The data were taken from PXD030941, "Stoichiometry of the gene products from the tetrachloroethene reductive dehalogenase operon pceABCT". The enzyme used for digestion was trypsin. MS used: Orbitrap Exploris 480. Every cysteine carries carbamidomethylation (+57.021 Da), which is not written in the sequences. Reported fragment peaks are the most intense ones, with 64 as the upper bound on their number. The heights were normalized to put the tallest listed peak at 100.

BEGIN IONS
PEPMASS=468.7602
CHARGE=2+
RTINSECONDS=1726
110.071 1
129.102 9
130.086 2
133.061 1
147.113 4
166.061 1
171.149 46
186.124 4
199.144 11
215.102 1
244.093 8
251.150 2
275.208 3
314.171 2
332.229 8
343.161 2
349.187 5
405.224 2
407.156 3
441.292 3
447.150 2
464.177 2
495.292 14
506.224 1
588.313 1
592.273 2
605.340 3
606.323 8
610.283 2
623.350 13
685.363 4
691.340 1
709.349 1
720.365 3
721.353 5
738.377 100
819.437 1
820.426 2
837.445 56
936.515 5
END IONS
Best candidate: VVDQYGKK (almost certain, 99%)
Chemical formula: C42H69N11O13 | Mass error: -1.9 ppm | Intensity explained: 92% | Backbone bonds with an ion: 7 of 7 | Peptide ends: one end was not made by the enzyme | Order not fixed by the main ion series: none
Fragment ions: 738.377 y6+, 837.445 y7+, 171.149 a2+, 495.292 y4+, 623.350 y5+, 199.144 b2+, 129.102 y1-H2O+, 606.323 y5-NH3+, 332.229 y3+, 244.093 internal DQ, 936.515 p+, 721.353 y6-NH3+, 349.187 internal YGK, 186.124 internal GK, 147.113 y1+, 275.208 y2+, 407.156 internal DQY, 720.365 y6-H2O+, 464.177 internal DQYG, 343.161 internal VDQ, 820.426 y7-NH3+, 130.086 y1-NH3+, 314.171 b3+, 819.437 y7-H2O+, 506.224 internal VDQY, 215.102 internal VD